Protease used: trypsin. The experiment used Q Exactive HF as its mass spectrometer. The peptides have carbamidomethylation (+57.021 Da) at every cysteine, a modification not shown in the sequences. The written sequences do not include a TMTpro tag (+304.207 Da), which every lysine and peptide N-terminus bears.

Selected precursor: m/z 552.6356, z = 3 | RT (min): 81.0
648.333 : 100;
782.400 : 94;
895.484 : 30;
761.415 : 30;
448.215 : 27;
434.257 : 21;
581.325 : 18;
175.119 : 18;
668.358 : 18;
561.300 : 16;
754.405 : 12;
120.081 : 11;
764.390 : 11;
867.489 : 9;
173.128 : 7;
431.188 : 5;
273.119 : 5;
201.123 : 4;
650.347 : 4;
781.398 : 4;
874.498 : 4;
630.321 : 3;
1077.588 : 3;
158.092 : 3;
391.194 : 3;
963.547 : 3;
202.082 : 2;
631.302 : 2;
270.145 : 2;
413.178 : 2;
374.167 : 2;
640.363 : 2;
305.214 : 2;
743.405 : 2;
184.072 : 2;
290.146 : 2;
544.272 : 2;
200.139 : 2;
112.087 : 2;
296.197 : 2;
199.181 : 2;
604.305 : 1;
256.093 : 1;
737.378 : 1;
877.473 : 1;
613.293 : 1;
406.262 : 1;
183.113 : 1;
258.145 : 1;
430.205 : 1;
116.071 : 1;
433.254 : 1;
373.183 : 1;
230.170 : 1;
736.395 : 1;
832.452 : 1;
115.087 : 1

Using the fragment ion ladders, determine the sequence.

The precursor has m/z 552.6356 and charge 3+, which gives a neutral mass of 1654.885 Da.

y series, C-terminal residue first, counted from water plus a proton (19.018):
y1 175.119: +156.101 = R
y2 290.146: +115.027 = D
y3 391.194: +101.048 = T
y4 448.215: +57.021 = G
y5 561.300: +113.085 = L/I
y6 648.333: +87.033 = S
y7 761.415: +113.082 = L/I
y8 874.498: +113.083 = L/I
Last y ion to MH+: 781.39 = an unresolved gap

b ladder as read from the N-terminus, with a proton (1.007) as the base:
b1 434.257: +433.250 = E with the terminal +304.21
b2 581.325: +147.068 = F
b3 668.358: +87.033 = S
b4 782.400: +114.042 = N
b5 895.484: +113.084 = L/I

Answer: the peptide is EFSNLISLGTDR, with calculated mass 1654.885 Da. Note that the steps do not separate L from I.

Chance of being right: 99%
Peaks accounted for:
| m/z | ion |
|---|---|
| 175.119 | y1+ |
| 290.146 | y2+ |
| 391.194 | y3+ |
| 448.215 | y4+ |
| 561.300 | y5+ |
| 648.333 | y6+ |
| 761.415 | y7+ |
| 874.498 | y8+ |
| 434.257 | b1+ |
| 581.325 | b2+ |
| 668.358 | b3+ |
| 782.400 | b4+ |
| 895.484 | b5+ |
| 158.092 | y1-NH3+ |
| 273.119 | y2-NH3+ |
| 373.183 | y3-H2O+ |
| 374.167 | y3-NH3+ |
| 430.205 | y4-H2O+ |
| 431.188 | y4-NH3+ |
| 544.272 | y5-NH3+ |
| 630.321 | y6-H2O+ |
| 631.302 | y6-NH3+ |
| 743.405 | y7-H2O+ |
| 650.347 | b3-H2O+ |
| 764.390 | b4-H2O+ |
| 877.473 | b5-H2O+ |
| 1077.588 | b7-H2O+ |
| 406.262 | a1+ |
| 640.363 | a3+ |
| 754.405 | a4+ |
| 867.489 | a5+ |
| 173.128 | int. IS-CO |
| 183.113 | int. IS-H2O |
| 184.072 | int. SN-H2O |
| 201.123 | int. IS |
| 202.082 | int. SN |
| 258.145 | int. SLG |
| 112.087 | imm(R-NH3) |
| 120.081 | imm(F) |
| 305.214 | intact tag |